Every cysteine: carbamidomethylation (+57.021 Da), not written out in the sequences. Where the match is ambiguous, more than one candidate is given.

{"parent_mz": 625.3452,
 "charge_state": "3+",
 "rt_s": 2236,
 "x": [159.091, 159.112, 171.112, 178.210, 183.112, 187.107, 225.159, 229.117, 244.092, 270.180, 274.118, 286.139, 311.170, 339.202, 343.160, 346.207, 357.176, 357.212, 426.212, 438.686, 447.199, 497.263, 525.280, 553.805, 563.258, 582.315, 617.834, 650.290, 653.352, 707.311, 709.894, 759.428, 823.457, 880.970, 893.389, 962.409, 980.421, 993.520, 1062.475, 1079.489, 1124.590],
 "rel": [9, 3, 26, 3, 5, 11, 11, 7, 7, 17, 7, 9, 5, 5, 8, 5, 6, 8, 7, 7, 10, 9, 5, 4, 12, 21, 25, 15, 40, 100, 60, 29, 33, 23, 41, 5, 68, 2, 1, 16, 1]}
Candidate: LDGAVLAAGLGPGPGAERPR (very high)
Modifications: none; Calculated monoisotopic mass: 1873.0170 Da; Share of listed intensity explained: 41%; Bond coverage: 10 of 19; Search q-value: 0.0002; Measured neutral mass: 1873.014 Da
Ions assigned:
- b2, 229.117
- internal DGA, 244.092
- b3, 286.139
- internal DGAV, 343.160
- b4, 357.176
- y10²⁺, 497.263
- y11²⁺, 553.805
- y12²⁺, 582.315
- y13²⁺, 617.834
- y14²⁺, 653.352
- y15²⁺, 709.894
- y16²⁺, 759.428
- y18²⁺, 823.457
- y19²⁺, 880.970
- y10, 993.520

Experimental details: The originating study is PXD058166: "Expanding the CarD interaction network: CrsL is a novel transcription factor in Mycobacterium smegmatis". Biological source: Mycolicibacterium smegmatis. The sample: material: cells; genotype: CarD-FLAG; treatment: anhydrotetracycline induction; dose: 1 ng/mL anhydrotetracycline; time: stationary phase (24 h); medium: Middlebrook 7H9 with 0.2% glycerol and 0.05% Tween 80; extract: anti-FLAG immunoprecipitation eluate. Cleaved with trypsin. The fragmentation method was HCD, and the measurements were made on Orbitrap Fusion Lumos.